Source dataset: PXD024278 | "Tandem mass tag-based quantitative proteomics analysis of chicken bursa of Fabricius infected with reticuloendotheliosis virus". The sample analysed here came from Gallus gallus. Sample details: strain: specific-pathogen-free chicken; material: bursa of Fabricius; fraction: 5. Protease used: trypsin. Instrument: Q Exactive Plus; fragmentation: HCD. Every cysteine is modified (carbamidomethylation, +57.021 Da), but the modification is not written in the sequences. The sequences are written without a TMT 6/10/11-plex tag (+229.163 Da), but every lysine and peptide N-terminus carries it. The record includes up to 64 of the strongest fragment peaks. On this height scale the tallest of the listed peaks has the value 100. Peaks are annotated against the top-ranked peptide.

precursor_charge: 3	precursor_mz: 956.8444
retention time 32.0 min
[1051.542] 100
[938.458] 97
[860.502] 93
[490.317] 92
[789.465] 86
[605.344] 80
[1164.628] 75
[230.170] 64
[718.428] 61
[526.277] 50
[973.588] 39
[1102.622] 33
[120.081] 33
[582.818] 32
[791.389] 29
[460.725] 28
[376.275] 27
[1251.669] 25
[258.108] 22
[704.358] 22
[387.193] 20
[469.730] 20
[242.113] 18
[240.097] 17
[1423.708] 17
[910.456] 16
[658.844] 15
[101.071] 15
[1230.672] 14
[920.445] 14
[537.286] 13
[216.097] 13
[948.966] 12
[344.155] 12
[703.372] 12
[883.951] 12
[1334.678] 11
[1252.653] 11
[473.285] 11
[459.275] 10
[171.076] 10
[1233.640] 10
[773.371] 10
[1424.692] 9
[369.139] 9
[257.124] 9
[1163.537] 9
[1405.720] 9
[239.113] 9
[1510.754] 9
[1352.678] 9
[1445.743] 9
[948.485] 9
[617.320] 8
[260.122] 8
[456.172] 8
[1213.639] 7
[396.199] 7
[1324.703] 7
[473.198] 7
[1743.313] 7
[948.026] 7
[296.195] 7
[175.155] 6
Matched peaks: 376.275 -> y1 +K, 490.317 -> y2 +N, 605.344 -> y3 +D, 718.428 -> y4 +L, 789.465 -> y5 +A, 860.502 -> y6 +A, 973.588 -> y7 +I, 1102.622 -> y8 +E, 459.275 -> b2 +TQ, 704.358 -> b4 +MN, 791.389 -> b5 +S, 938.458 -> b6 +F, 1051.542 -> b7 +L, 1164.628 -> b8 +L, 920.445 -> b6-18, 1233.640 -> b9-18, 1405.720 -> b11-18, 216.097 -> internal-SQ, 240.097 -> internal-QE-18, 242.113 -> internal-STA-18, 257.124 -> internal-QQ, 258.108 -> internal-QE, 260.122 -> internal-STA, 344.155 -> internal-SQQ, 473.198 -> internal-SQQE, 101.071 -> imm. Q, 120.081 -> imm. F, 230.170 -> whole tag
Match: TQMNSFLLSTASQQEIAALDNK
Estimated confidence: 0.99
Intensity explained: 70% | Bond coverage: 14 of 21 | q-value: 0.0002 | Source protein: SWI/SNF related BAF chromatin remodeling complex subunit D1 (SMARCD1, A0A1D5PSH3) | Residues: 446-467 | Neutral mass: 2867.511 Da | Order not fixed by the main ion series: T1-Q2, M3-N4, S9-Q14